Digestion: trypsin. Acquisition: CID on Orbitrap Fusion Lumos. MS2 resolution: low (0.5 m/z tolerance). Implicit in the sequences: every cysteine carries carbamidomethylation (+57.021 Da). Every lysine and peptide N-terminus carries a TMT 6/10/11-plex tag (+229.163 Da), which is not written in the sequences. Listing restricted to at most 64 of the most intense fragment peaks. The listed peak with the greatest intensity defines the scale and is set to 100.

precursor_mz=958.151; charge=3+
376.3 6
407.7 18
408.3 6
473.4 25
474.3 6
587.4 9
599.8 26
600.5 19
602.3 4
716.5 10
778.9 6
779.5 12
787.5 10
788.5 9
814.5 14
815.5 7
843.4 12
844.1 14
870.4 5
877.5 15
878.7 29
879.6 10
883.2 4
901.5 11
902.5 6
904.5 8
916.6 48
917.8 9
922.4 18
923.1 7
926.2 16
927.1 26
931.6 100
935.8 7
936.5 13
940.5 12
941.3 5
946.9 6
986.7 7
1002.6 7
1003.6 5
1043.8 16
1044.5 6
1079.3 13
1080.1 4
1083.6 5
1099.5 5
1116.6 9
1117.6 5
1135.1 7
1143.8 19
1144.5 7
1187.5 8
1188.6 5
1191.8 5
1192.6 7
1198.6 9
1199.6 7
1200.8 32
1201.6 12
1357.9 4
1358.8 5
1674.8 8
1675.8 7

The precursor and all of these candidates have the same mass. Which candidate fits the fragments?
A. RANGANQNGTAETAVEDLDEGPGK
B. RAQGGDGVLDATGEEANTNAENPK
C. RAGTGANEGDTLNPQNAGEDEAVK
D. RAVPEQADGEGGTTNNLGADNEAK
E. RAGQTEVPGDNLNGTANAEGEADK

B, which is RAQGGDGVLDATGEEANTNAENPK. b and y ions matched: 9 for A, 25 for B, 5 for C, 2 for D and 6 for E.

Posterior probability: 99%
Fragment ions: 376.3 [y1 +K] | 473.4 [y2 +P] | 587.4 [y3 +N] | 716.5 [y4 +E] | 787.5 [y5 +A] | 901.5 [y6 +N] | 1002.6 [y7 +T] | 1187.5 [y9 +AN] | 1674.8 [y14] | 1144.5 [y21++] | 814.5 [b6] | 407.7 [b6++] | 1083.6 [b9 +GVL] | 1198.6 [b10 +D] | 599.8 [b10++] | 778.9 [b14++] | 843.4 [b15++ +E] | 986.7 [b18++ +ANT] | 1043.8 [b19++ +N] | 1079.3 [b20++ +A] | 1143.8 [b21++ +E] | 1200.8 [b22++ +N] | 1099.5 [y8-NH3] | 927.1 [b17-H2O++] | 474.3 [y2 iso1] | 815.5 [b6 iso1] | 902.5 [y6 iso1] | 1003.6 [y7 iso1] | 1188.6 [y9 iso1] | 1675.8 [y14 iso1]